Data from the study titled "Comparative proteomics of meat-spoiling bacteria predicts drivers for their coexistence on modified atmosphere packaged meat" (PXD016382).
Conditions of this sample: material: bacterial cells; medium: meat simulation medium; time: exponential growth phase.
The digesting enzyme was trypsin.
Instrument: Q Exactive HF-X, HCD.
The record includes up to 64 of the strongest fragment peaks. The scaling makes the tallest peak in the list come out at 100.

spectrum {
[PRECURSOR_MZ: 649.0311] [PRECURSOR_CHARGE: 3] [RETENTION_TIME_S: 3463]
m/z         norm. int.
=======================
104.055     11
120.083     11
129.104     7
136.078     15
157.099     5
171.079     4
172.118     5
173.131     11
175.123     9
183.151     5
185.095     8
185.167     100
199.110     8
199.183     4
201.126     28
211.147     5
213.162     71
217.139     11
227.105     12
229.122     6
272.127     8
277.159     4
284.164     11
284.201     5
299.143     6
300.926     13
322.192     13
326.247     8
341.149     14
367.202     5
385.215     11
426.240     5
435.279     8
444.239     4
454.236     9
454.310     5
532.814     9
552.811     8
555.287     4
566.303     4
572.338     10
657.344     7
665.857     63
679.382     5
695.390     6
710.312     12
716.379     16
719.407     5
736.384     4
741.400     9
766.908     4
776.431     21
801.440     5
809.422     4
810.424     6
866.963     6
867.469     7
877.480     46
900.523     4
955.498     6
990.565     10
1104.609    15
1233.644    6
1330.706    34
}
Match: LVLSTTPENITGFHLFR
Match confidence: near certain
Molecular formula: C90H141N23O25; Monoisotopic mass: 1944.0469 Da; Precursor mass error: +12.6 ppm; Matched intensity: 71%; Protein's organism: Leuconostoc gasicomitatum; Measured neutral mass: 1944.071 Da; Residues the ladder does not order: L1-V2
Peak labels:
- F immonium, 120.083
- int LS-CO, 173.131
- y1, 175.123
- a2, 185.167
- int TP, 199.110
- int LS, 201.126
- b2, 213.162
- int PE, 227.105
- y2, 322.192
- b3, 326.247
- int PEN, 341.149
- y3, 435.279
- int PENI, 454.236
- y9^2, 552.811
- int PENIT, 555.287
- y4, 572.338
- y11-NH3^2, 657.344
- y11^2, 665.857
- y12^2, 716.379
- y5, 719.407
- y13^2, 766.908
- y6, 776.431
- y14^2, 810.424
- y15^2, 866.963
- y15^2 isotope, 867.469
- y7, 877.480
- y8, 990.565
- y9, 1104.609
- y10, 1233.644
- y11, 1330.706